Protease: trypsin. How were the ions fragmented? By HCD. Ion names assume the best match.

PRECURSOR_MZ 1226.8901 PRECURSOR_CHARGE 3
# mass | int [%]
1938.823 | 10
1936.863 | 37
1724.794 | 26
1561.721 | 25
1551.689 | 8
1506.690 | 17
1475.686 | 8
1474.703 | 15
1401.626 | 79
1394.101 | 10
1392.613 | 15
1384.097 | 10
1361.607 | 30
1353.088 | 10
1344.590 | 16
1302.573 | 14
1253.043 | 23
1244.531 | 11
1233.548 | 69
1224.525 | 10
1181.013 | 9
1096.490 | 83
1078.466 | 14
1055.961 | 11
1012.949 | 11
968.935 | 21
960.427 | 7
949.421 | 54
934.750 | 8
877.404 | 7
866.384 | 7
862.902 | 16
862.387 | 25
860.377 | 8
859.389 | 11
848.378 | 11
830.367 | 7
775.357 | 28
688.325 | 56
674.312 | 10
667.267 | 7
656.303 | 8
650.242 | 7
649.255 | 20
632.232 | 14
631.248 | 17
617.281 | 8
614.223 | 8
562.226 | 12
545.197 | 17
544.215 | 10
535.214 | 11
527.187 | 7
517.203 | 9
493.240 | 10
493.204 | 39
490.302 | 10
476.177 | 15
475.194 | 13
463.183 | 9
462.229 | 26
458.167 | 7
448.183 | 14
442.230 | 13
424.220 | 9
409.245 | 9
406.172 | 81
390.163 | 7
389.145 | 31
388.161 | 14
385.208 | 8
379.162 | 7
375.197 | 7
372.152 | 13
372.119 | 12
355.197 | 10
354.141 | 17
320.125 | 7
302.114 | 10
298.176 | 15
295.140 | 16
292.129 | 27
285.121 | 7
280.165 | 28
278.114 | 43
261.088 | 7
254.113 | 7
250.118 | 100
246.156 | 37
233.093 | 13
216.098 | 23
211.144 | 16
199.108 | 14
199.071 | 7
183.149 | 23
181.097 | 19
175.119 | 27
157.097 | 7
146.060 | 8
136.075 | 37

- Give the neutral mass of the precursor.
  3677.648 Da. Working: subtract the proton mass 1.00728 from the m/z, then multiply by 3.

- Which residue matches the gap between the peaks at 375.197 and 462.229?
  A gap of 87.032 fits serine (S), residue mass 87.032.

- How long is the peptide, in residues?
  A total of 34 residues.

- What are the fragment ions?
  y1 +R (175.12) | y2 +A (246.16) | y3 +Q[+0.9840] (375.20) | y4 +S (462.23) | y6 +PE (688.33) | y7 +S (775.36) | y8 +S (862.39) | y9 +S (949.42) | y10 +F (1096.49) | y11 +H (1233.55) | y11++ (617.28) | y12 +Q (1361.61) | y13 +L (1474.70) | y14 +S (1561.72) | y15 +Y (1724.79) | y15++ (862.90) | y17 +PD (1936.86) | y17++ (968.94) | y19++ +SS (1055.96) | y21++ +SY (1181.01) | y22++ +S (1224.53) | y23++ +G (1253.04) | y24++ +V (1302.57) | y26++ +PT (1401.63) | y28++ +PL (1506.69) | b2 +NY (278.11) | b3 +Q (406.17) | b4 +S (493.20) | b6 +SS (667.27) | b8 +PL (877.40) | y12-NH3 (1344.59) | y17-NH3++ (960.43) | y23-NH3++ (1244.53) | y26-H2O++ (1392.61) | b2-NH3 (261.09) | b3-H2O (388.16) | b3-NH3 (389.15) | b4-H2O (475.19) | b4-NH3 (476.18) | b5-H2O (562.23) | b6-H2O (649.26) | b6-NH3 (650.24) | b8-H2O (859.39) | b8-NH3 (860.38) | b15-NH3 (1551.69) | a2 (250.12) | int VG (157.10) | int PT-H2O (181.10) | int PL-CO (183.15) | int PT (199.11) | int PL (211.14) | int QS (216.10) | int SPL-H2O (280.17) | int YQ (292.13) | int SPL (298.18) | int PTVG (355.20) | int YQS (379.16) | int SSPL (385.21) | int QSSS (390.16) | int PLPT (409.25) | int PTVGS (442.23) | int SPDY (463.18) | imm Y (136.08)

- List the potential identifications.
  NYQSSSPLPTVGSSYSSPDYSLQHFSSSPESQ[+0.9840]AR (very high)

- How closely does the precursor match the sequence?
  Compared with the calculated m/z (1226.8871), the error amounts to +2.5 ppm.

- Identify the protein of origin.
  Tensin-1 (TNS1, Q9HBL0), residues 1234 to 1267.

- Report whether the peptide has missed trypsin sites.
  Zero.